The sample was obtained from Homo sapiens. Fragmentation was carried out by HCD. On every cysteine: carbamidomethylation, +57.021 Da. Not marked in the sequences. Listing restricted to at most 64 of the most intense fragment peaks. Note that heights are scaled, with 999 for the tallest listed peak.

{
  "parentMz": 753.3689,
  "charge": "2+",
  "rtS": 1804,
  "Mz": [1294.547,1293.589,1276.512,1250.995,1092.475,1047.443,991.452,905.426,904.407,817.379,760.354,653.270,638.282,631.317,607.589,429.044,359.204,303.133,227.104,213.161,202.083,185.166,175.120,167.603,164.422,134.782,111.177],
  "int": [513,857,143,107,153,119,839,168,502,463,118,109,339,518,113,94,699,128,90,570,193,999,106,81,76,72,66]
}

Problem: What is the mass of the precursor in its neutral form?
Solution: 1504.723 Da; that is (m/z − 1.00728) times 2.

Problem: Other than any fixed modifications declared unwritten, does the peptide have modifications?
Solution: None to report.

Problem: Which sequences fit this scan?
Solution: LVSNTSSGEGSQPSR (99%)

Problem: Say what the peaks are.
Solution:
- y1, 175.120
- y3, 359.204
- y6, 631.317
- y7, 760.354
- y8, 817.379
- y9, 904.407
- y10, 991.452
- y11, 1092.475
- y13, 1293.589
- b2, 213.161
- y13-18(2+), 638.282
- a2, 185.166
- SN internal, 202.083

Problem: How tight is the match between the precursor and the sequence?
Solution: The error is +7.6 ppm relative to the theoretical m/z of 753.3632.

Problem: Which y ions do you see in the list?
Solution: y1, y3, y6, y7, y8, y9, y10, y11 and y13.

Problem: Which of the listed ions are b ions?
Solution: b2.